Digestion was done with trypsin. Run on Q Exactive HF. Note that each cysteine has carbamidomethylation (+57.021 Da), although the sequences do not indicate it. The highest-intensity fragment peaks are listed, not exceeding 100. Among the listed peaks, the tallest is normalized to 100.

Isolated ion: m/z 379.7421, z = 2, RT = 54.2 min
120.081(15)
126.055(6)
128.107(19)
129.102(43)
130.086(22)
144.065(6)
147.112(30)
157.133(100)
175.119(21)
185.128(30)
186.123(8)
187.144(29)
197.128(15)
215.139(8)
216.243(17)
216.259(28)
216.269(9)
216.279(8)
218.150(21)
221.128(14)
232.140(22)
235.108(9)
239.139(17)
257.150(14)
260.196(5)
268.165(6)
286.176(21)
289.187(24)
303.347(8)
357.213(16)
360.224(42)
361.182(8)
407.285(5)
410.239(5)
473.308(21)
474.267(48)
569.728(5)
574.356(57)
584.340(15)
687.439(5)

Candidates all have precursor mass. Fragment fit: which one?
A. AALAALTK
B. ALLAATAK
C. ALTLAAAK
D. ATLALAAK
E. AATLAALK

C fits best. Matched fragment ions of the b and y series: 2 for A, 5 for B, 9 for C, 7 for D and 4 for E.

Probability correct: 0.99
Assignments:
y1-18: 129.102
y1-17: 130.086
y1: 147.112
a2: 157.133
b2: 185.128
internal LT-28: 187.144
internal LT-18: 197.128
internal LT: 215.139
y2: 218.150
b3-18: 268.165
b3: 286.176
y3: 289.187
internal TLAA: 357.213
y4: 360.224
y5: 473.308
y6: 574.356
y7: 687.439